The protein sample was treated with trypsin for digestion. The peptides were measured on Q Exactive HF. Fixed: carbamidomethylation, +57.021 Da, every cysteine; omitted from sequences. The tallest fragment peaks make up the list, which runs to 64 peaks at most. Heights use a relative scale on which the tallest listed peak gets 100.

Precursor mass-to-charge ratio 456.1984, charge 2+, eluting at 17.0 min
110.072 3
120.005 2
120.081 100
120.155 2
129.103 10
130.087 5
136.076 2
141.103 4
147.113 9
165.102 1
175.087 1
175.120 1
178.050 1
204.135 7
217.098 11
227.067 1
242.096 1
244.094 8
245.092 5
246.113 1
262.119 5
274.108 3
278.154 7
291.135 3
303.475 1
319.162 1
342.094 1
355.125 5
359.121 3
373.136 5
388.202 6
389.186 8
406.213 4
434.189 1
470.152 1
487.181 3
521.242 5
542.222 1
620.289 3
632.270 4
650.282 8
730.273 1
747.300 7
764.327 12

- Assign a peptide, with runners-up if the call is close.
  FNEDQMK
Confidence: 99%

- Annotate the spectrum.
  imm. F (120.081), y1-H2O (129.103), y1-NH3 (130.087), y1 (147.113), internal NE (244.094), b2-NH3 (245.092), b2 (262.119), y2 (278.154), internal EDQ-H2O (355.125), internal NED (359.121), internal EDQ (373.136), y3-H2O (388.202), y3-NH3 (389.186), y3 (406.213), internal NEDQ (487.181), y4 (521.242), y5-H2O (632.270), y5 (650.282), y6-NH3 (747.300), y6 (764.327)